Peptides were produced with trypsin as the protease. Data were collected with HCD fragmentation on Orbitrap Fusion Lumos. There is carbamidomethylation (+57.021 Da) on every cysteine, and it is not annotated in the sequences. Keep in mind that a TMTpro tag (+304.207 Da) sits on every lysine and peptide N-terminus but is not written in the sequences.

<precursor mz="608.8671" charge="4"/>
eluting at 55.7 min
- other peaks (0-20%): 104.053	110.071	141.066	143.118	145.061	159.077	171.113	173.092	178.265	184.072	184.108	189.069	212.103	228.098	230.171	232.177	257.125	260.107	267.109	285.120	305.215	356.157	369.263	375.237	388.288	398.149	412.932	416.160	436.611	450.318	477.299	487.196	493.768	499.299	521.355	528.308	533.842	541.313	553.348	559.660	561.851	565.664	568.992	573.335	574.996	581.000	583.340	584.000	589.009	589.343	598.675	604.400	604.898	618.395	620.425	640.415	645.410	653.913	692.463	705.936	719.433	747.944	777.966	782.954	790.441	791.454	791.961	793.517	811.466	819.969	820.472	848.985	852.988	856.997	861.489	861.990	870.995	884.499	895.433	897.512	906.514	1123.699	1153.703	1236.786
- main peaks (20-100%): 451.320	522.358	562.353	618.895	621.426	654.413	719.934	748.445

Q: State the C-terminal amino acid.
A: It is lysine (K).

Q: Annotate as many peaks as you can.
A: 654.41 [b7^2], 522.36 [y2], 618.90 [b6^2], 451.32 [y1], 562.35 [b5^2], 719.93 [b8^2], 621.43 [y3], 748.45 [b9^2], 861.99 [b12-18^2], 820.47 [b11^2], 791.96 [b10^2], 533.84 [b4^2], 871.00 [b12^2], 692.46 [y4], 477.30 [b3^2], 143.12 [internal-IG-28], 104.05 [imm M], 897.51 [b13-18^2], 811.47 [b11-18^2], 906.51 [b13^2], 782.95 [b10-18^2], 171.11 [internal-IG], 305.22 [tag ion], 145.06 [internal-GS], 141.07 [internal-GT-18], 1236.79 [b6], 645.41 [b7-18^2], 173.09 [internal-TA], 793.52 [y5], 369.26 [b1^2], 260.11 [internal-AMG], 159.08 [internal-GT], 604.40 [y3-17], 553.35 [b5-18^2], 189.07 [internal-MG], 1123.70 [b5]

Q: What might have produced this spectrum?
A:
  KSEIGIAMGSGTAVAK (0.99)

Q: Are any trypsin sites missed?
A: The enzyme failed to cut after K1, giving a count of 1.